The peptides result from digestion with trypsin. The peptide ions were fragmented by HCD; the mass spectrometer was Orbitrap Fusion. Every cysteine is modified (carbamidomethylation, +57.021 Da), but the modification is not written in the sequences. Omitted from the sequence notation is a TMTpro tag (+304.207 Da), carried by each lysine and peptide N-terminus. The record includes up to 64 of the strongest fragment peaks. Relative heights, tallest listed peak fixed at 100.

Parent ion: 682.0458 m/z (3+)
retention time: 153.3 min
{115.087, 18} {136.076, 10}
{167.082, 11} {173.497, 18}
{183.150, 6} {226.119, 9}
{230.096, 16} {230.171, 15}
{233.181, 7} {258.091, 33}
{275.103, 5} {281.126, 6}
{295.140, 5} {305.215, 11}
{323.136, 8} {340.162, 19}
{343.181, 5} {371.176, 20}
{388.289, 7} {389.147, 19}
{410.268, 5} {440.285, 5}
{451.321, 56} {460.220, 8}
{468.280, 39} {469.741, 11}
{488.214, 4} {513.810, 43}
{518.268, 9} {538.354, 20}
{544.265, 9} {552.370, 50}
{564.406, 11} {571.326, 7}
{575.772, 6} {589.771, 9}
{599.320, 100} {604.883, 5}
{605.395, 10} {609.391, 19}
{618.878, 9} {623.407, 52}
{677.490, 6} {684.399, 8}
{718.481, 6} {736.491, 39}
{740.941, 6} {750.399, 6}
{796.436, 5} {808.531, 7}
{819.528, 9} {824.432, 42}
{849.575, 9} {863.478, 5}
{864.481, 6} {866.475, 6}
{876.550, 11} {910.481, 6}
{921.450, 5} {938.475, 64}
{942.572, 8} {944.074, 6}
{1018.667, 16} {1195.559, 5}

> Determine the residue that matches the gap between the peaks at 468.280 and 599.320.
gap=131.040; residue=methionine (M); residue mass=131.040

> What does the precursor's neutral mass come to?
2043.116 Da, found by subtracting 1.00728 from the m/z and multiplying the difference by 3.

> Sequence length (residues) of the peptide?
12 amino acid residues.

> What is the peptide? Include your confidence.
YMPQNPCIIATK (99%)

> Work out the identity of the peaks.
599.320 → b2
938.475 → b5
451.321 → y1
623.407 → y3
552.370 → y2
824.432 → b4
468.280 → b1
736.491 → y4
258.091 → PC internal
371.176 → PCI internal
340.162 → PQN internal
230.096 → PC-28 internal
305.215 → cleaved tag
605.395 → y3-18
136.076 → immonium Y
849.575 → y5
226.119 → PQ internal
571.326 → a2
718.481 → y4-18
910.481 → a5
796.436 → a4
440.285 → a1
921.450 → b5-17
1195.559 → b7

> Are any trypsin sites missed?
None.

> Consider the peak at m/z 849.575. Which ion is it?
The peak at m/z 849.575 is the ion y5, which here means the last 5 residues (IIATK), charge 1+.